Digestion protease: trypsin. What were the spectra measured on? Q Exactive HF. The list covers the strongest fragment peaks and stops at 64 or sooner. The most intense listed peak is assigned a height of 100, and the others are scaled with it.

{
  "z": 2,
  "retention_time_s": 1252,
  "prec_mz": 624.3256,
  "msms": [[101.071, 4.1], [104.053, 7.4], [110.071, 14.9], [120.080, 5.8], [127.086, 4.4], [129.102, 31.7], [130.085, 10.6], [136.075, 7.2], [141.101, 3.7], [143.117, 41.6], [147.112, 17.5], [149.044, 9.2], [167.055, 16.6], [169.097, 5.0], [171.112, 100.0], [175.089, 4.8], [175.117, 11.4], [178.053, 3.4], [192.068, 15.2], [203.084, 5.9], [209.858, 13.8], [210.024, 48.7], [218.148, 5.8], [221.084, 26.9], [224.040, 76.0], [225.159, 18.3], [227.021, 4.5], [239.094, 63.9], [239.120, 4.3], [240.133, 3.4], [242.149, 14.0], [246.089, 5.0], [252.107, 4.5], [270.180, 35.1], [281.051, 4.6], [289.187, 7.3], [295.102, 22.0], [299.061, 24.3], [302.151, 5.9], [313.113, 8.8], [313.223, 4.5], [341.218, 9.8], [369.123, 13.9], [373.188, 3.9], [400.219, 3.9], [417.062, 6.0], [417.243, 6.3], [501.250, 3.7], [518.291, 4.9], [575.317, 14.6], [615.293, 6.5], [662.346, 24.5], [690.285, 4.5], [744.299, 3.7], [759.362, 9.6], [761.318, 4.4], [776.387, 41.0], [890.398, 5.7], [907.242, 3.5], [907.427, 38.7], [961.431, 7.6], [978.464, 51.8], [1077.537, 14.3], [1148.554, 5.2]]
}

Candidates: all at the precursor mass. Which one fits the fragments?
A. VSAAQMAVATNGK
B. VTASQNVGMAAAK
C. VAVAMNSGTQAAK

VAVAMNSGTQAAK, candidate C. The number of matched b and y ions is 2 for A, 4 for B and 15 for C.

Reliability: secure
Peak assignments: 171.112 b2, 978.464 y10, 143.117 a2, 776.387 y8, 907.427 y9, 270.180 b3, 129.102 y1-H2O, 662.346 y7, 147.112 y1, 575.317 y6, 1077.537 y11, 242.149 internal AVA, 130.085 y1-NH3, 341.218 b4, 759.362 y8-NH3, 961.431 y10-NH3, 104.053 immonium M, 289.187 y3, 417.243 y4, 302.151 internal VAM, 203.084 internal AM, 218.148 y2, 890.398 y9-NH3, 1148.554 y12, 246.089 internal MN, 518.291 y5, 175.089 internal AM-CO, 313.223 a4, 101.071 immonium Q, 373.188 internal AVAM, 400.219 y4-NH3